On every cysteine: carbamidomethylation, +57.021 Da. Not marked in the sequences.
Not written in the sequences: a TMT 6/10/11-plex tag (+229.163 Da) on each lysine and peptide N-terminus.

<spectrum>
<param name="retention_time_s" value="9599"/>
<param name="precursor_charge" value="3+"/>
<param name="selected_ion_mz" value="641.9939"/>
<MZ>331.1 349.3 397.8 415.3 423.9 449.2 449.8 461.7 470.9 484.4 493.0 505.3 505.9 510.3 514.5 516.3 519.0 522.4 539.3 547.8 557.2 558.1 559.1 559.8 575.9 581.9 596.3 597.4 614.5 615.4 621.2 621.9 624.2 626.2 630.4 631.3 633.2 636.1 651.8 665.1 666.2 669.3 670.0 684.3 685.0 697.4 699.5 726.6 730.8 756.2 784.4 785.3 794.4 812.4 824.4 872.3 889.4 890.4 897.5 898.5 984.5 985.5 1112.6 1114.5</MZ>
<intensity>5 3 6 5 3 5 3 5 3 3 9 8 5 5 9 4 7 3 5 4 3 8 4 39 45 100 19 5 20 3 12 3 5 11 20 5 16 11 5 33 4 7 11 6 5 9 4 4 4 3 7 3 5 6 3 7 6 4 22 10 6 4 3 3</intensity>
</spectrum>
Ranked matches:
1. YFDEISQDTGKY	99%
Mods: only the fixed ones; Chemical formula: C82[13C]8H132N16[15N]2O28; Error: -3.6 ppm; Share of listed intensity explained: 30%; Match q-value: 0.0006; From protein: Eukaryotic peptide chain release factor subunit 1 (Etf1, Q5U2Q7); Organism: Rattus norvegicus; Measured neutral mass: 1922.960 Da; Peptide ends: one end was not made by the enzyme; Order not shown by the fragments: Y1-E4, K11-Y12
Matched peaks:
y2 +KY: 539.3
y3 +G: 596.3
y4 +T: 697.4
y5 +D: 812.4
y7(2+) +SQ: 514.5
b4: 784.4
b5 +I: 897.5
b6 +S: 984.5
b6(2+): 493.0
b7 +Q: 1112.6
b8(2+) +D: 614.5
b9(2+) +T: 665.1
y5-H2O: 794.4
parent-H2O(3+): 636.1
y3 13C: 597.4
b4 13C: 785.3
b5 13C: 898.5
b6 13C: 985.5

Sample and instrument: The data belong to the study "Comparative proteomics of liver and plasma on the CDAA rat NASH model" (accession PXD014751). Species of origin: Rattus norvegicus. Sample details: strain: Han Wistar (RjHan:WI); time: 12 weeks on diet; diet: CDAA and CSAA animals mixed in one TMT plex. The proteins were cleaved with trypsin. Instrument: Orbitrap Fusion Lumos (fragmentation by CID). Fragment tolerance: 0.5 m/z.